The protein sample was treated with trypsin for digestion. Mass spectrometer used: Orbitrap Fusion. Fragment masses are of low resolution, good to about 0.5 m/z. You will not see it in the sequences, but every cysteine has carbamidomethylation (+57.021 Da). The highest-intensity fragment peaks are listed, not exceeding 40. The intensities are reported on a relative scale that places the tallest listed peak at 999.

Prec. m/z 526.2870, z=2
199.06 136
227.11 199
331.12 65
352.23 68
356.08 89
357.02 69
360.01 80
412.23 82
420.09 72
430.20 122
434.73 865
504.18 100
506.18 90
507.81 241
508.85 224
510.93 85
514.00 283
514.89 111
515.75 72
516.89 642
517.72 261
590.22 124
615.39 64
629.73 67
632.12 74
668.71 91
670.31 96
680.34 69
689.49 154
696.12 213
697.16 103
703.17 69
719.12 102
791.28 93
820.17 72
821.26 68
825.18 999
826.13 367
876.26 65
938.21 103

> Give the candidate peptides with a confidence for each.
ILEYIESGK (0.95)

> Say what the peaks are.
825.18 = y7+, 516.89 = prec-H2O++, 826.13 = y7+ isotope, 696.12 = y6+, 227.11 = b2+, 199.06 = a2+, 938.21 = y8+, 697.16 = y6+ isotope, 356.08 = b3+, 632.12 = b5+, 420.09 = y4+, 820.17 = a7+

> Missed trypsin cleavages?
It has none.

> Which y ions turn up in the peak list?
y4, y6, y7 and y8.